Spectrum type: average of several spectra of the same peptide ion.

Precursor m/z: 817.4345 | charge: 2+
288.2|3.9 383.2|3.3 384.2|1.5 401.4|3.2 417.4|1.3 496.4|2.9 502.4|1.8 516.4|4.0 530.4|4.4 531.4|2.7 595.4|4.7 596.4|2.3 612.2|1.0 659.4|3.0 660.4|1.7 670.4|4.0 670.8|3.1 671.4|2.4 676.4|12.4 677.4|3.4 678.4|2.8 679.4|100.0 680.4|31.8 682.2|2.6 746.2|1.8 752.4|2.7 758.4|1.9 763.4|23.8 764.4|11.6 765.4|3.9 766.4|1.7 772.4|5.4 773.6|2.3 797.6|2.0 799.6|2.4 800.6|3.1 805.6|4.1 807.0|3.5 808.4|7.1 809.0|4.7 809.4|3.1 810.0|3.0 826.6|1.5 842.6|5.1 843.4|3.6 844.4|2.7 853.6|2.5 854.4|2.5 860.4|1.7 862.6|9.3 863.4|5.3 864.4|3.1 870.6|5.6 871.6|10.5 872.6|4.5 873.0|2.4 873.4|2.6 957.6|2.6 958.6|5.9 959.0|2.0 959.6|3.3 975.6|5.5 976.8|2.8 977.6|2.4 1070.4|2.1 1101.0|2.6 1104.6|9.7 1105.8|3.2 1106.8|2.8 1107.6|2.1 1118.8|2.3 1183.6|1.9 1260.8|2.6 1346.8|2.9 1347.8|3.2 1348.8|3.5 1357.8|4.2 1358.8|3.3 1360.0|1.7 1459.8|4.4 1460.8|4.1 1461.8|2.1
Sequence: YLPGVELVSC[+57.0215]DLLR [0.99]
Monoisotopic mass: 1632.8545 Da
Cleavages seen: 11 of 13
Protein: Serine/threonine-protein phosphatase PGAM5, mitochondrial (pgam5, Q502L2)
Fragment assignments: y2+ at 288.2 | y3+ at 401.4 | y4+ at 516.4 | b5+ at 530.4 | y5+ at 676.4 | y5+ M+1 at 677.4 | y12++ at 679.4 | y6+ at 763.4 | y6+ M+1 at 764.4 | b7+ at 772.4 | b7+ M+1 at 773.6 | b8-H2O+ at 853.6 | y7+ at 862.6 | y7+ M+1 at 863.4 | b8+ at 871.6 | b8+ M+1 at 872.6 | y8-H2O+ at 957.6 | y8+ at 975.6 | y9+ at 1104.6 | y11+ at 1260.8 | b12+ at 1346.8 | y12+ at 1357.8 | y12+ M+1 at 1358.8 | b13+ at 1459.8 | b13+ M+1 at 1460.8

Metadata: Material from Danio rerio was analysed. For these spectra the fragmentation method was CID. Low-resolution MS/MS; allow 0.5 m/z on fragment masses.